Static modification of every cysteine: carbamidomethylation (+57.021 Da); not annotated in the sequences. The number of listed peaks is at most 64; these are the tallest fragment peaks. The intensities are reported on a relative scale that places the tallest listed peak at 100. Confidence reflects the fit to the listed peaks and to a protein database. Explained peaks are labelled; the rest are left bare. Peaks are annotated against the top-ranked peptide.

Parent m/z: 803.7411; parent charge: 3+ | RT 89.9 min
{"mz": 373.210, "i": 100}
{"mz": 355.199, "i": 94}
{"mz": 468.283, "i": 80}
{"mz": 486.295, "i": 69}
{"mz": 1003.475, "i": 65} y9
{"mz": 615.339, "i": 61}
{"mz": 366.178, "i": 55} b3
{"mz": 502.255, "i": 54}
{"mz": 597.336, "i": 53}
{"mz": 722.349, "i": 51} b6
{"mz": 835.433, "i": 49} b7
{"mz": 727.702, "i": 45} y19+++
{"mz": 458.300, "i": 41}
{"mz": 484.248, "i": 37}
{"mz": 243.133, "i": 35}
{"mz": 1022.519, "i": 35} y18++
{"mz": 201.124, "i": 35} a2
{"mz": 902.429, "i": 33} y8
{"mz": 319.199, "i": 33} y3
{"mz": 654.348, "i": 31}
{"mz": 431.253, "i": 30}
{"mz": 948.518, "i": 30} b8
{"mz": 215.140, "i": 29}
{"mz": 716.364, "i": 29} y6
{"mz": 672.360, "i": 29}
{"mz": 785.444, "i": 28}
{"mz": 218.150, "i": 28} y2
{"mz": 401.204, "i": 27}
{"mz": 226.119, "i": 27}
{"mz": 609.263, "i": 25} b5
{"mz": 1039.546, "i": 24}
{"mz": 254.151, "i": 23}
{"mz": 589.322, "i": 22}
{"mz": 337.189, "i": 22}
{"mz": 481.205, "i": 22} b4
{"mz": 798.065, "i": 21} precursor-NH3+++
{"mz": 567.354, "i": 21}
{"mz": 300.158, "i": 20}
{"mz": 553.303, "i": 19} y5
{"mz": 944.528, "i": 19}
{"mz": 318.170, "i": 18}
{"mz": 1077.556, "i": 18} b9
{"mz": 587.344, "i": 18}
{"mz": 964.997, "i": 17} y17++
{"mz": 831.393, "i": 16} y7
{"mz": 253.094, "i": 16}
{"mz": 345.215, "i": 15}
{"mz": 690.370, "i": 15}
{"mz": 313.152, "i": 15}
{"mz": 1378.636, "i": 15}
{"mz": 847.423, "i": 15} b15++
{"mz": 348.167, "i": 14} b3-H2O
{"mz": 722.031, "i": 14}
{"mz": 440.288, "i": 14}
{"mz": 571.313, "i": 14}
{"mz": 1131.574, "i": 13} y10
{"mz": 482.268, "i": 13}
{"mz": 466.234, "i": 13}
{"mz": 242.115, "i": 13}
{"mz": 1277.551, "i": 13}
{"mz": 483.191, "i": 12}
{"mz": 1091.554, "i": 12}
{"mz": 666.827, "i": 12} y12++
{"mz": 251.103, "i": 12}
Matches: {"DLHDQLLLESNKTADYAYTAK": 0.99}
PTMs: none; Chemical formula: C106H165N27O37; Precursor error: +6.4 ppm; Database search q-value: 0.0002; Observed mass: 2408.201 Da; Order not shown by the fragments: D1-L2, S10-N11, A17-Y18, A20-K21

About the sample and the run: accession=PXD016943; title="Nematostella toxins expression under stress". Organism: Nematostella vectensis. Sample details: material: whole polyps (3 females pooled); strain: North Carolina population; treatment: control (20 °C, normal conditions). Digestion enzyme: trypsin. Instrument and fragmentation method: Q Exactive, HCD.